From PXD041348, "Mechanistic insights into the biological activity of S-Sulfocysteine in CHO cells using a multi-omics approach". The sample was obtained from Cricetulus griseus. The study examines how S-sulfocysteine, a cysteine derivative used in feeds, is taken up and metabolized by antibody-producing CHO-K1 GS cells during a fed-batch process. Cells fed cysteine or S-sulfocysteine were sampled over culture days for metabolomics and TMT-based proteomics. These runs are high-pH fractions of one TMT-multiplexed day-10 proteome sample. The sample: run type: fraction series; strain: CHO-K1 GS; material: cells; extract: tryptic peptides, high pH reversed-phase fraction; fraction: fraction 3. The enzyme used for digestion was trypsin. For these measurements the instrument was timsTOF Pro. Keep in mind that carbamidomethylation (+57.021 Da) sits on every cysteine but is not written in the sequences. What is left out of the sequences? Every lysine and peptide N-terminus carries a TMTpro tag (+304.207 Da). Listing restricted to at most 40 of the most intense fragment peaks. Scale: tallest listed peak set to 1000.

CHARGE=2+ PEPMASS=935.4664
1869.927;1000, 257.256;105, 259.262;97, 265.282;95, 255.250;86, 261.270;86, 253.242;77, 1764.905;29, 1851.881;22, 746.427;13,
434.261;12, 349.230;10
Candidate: ELQAPLGQSFCCR [toss-up]
Observed mass: 1868.918 Da
Fragment annotation:
1869.927;1000 precursor, 257.256;105 none, 259.262;97 none, 265.282;95 none, 255.250;86 none, 261.270;86 none, 253.242;77 none, 1764.905;29 none, 1851.881;22 none, 746.427;13 b4,
434.261;12 b1, 349.230;10 none